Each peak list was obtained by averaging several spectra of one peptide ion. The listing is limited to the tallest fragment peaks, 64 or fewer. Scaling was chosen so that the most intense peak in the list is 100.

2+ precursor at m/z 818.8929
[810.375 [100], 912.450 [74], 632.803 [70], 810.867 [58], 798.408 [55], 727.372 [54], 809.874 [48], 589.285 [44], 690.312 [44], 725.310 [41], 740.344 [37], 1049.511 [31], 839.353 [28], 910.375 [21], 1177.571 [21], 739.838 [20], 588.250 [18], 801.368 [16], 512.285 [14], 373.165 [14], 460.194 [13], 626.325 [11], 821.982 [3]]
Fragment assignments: y4 512.285, y5 +N 626.325, y6 +T 727.372, y7 +A 798.408, y8 +N 912.450, y9 +H 1049.511, y11 +GA 1177.571, y11^2+ 589.285, y12^2+ +S 632.803, y13^2+ +D 690.312, y14^2+ +V 739.838, b4 373.165, b5 +S 460.194, b7 +GA 588.250, b8 +H 725.310, b9 +N 839.353, b10 +A 910.375, precursor-18^2+ 809.874, precursor-17^2+ 810.375, precursor-17^2+ iso1 810.867
Sequence: SAVDSGAHNATNSLHR
Confidence: 0.99
Other possibilities: -
Mods: none; Elemental formula: C65H105N25O25; Monoisotopic mass: 1635.7713 Da; Bond coverage: 10 of 15; Residues whose order the peaks leave open: S1-A2, G6-A7, S13-R16

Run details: The sample was obtained from Zea mays. For these spectra the fragmentation method was CID.